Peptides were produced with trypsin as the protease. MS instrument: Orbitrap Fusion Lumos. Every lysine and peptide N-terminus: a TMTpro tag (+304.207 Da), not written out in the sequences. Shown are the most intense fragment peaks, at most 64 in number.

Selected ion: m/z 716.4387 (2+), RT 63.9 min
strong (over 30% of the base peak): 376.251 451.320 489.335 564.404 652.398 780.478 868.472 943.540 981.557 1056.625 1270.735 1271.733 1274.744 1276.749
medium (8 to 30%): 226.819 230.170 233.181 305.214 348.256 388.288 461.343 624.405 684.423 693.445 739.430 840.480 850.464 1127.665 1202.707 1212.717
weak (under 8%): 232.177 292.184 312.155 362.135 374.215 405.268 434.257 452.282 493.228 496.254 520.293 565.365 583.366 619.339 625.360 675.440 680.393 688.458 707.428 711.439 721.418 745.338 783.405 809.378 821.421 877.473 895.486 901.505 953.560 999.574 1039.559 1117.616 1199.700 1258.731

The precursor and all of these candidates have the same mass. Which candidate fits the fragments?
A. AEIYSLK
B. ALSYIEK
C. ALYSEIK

Choice C (ALYSEIK). b and y ions matched in the spectrum: 6 for A, 8 for B and 12 for C.

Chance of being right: 99%
What each peak is: 305.214 intact tag; 348.256 a1; 376.251 b1; 451.320 y1; 461.343 a2; 489.335 b2; 493.228 int. LYSE; 564.404 y2; 624.405 a3; 652.398 b3; 675.440 y3-H2O; 693.445 y3; 707.428 prec-H2O++; 711.439 a4; 721.418 b4-H2O; 739.430 b4; 780.478 y4; 840.480 a5; 850.464 b5-H2O; 868.472 b5; 943.540 y5; 953.560 a6; 981.557 b6; 1056.625 y6